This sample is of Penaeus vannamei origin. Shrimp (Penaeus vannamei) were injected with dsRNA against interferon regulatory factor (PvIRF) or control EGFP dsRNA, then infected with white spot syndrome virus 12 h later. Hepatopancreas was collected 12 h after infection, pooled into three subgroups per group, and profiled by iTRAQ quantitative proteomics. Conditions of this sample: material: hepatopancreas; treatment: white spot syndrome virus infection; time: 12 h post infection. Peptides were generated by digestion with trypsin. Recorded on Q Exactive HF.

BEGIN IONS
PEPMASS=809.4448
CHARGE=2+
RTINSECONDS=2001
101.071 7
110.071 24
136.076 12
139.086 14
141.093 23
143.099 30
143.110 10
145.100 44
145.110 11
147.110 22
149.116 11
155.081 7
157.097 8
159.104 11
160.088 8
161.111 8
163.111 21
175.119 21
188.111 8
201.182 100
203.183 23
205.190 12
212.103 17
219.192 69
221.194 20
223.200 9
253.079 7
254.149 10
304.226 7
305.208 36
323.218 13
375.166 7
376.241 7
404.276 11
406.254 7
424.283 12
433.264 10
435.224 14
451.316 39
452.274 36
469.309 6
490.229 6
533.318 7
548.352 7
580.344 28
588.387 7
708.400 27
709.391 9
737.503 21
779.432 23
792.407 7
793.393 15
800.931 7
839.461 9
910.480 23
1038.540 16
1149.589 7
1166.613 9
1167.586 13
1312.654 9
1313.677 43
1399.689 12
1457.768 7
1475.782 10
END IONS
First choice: (itraq8)-FQQAMQEK(itraq8)
Confidence: secure, 99%
Mods: an iTRAQ 8-plex tag on the N-terminus and an iTRAQ 8-plex tag on K8
Calculated mass: 1616.8806 Da
Explained intensity: 23%
Bond coverage: 7 of 7
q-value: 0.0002
Source protein: Putative myosin heavy chain, non-muscle-like (C7M84_023302, A0A3R7MQU7)
Protein's organism: Penaeus vannamei
Measured neutral mass: 1616.875 Da
Annotation: y1 (451.316) | b1 (452.274) | b2 (580.344) | b3 (708.400) | b4 (779.432) | b5 (910.480) | b6 (1038.540) | b7 (1167.586) | a1 (424.283) | y7 (1166.613) | y4 (839.461) | b7-18 (1149.589) | parent-17^2 (800.931) | imm(Q) (101.071)